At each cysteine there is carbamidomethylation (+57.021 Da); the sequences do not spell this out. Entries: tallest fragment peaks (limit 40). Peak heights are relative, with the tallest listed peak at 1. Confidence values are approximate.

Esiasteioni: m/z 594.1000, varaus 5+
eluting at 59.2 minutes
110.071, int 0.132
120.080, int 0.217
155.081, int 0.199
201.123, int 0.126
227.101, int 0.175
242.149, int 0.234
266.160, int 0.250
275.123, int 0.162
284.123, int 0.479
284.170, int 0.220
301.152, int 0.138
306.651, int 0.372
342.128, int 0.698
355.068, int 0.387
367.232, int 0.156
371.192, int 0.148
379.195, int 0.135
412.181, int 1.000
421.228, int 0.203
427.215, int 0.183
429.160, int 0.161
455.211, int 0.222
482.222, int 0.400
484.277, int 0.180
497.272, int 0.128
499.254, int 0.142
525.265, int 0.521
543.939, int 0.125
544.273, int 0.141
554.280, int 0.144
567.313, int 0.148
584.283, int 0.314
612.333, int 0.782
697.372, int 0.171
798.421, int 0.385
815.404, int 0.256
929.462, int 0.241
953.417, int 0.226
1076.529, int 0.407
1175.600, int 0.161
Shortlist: {"LQAELGIPGEQ(deam)ISPEDIVFMTIYHHK": 0.65, "LQAELGIPGEQISPEDIVFMTIYHHK selected as M+1": 0.25}
Deamidation and a 13C precursor both add about 1 Da.
Protein: Isopentenyl-diphosphate delta-isomerase 2 (IDI2, Q9BXS1); Position in protein: 112-137; Organism: Homo sapiens
Annotation (best match): b(6) at 612.333; internal PED at 342.128; internal PGE at 284.123; y(8) at 1076.529; y(6) at 798.421; y(13) 2+ at 815.404; y(2)-H2O at 266.160; y(7) at 929.462; b(2) at 242.149; internal PEDI at 455.211; y(2) at 284.170; immonium F at 120.080; y(3) at 421.228; internal Q(deam)ISP at 427.215; y(5) at 697.372; y(9) at 1175.600; internal SPED at 429.160; internal AELG at 371.192; internal PEDIV at 554.280; y(13) 3+ iso1 at 544.273; immonium H at 110.071; y(13) 3+ at 543.939

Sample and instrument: The sample is from Homo sapiens. The protease used was trypsin. Fragmentation mode: HCD.